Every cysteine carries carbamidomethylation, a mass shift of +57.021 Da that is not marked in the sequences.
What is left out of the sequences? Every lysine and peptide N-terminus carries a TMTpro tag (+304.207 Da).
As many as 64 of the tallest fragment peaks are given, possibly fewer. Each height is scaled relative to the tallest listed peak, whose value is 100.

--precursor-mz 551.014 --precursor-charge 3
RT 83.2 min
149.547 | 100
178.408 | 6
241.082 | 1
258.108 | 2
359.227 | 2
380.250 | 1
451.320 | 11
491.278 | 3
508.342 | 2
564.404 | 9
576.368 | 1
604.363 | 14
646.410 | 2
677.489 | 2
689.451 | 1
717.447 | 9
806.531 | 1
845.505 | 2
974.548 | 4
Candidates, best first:
- GELIQELIK | secure
Mods: only the fixed ones
Taxon: Homo sapiens
Neutral mass: 1650.020 Da
Order taken from the database: G1-E2
Explained peaks: y1 +K 451.320 | y2 +I 564.404 | y3 +L 677.489 | y4 +E 806.531 | b2 +GE 491.278 | b3 +L 604.363 | b4 +I 717.447 | b5 +Q 845.505 | b6 +E 974.548 | a3 576.368 | a4 689.451

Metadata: The origin of the sample is Homo sapiens. Proteolytic enzyme: trypsin. Instrument used: Orbitrap Fusion Lumos. Fragmentation used: HCD.